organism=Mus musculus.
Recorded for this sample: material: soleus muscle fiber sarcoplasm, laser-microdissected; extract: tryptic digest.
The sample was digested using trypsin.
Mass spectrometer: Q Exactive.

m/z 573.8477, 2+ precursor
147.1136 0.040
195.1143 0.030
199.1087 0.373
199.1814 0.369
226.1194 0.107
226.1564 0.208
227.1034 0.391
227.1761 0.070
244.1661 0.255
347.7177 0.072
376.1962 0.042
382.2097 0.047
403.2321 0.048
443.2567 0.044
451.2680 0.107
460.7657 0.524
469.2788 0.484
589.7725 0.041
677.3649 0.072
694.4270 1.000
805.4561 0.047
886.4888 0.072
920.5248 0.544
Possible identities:
1. LLPEPKPQPK, very high, 99%
Modifications: none
Intensity explained: 94%
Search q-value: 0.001
Organism: Mus musculus
Neutral mass: 1145.681 Da
Order not fixed by the main ion series: P3-E4, P5-K6, P7-Q8
Assigned peaks: {"147.1136": "y(1)", "199.1087": "internal-PE-CO", "199.1814": "a(2)", "226.1194": "internal-PQ", "226.1564": "y(2)-H2O", "227.1034": "internal-PE", "227.1761": "b(2)", "244.1661": "y(2)", "347.7177": "y(6) 2+", "403.2321": "y(7)-H2O 2+", "451.2680": "y(4)-H2O", "460.7657": "y(8) 2+", "469.2788": "y(4)", "677.3649": "internal-PEPKPQ", "694.4270": "y(6)", "805.4561": "y(7)-H2O", "920.5248": "y(8)"}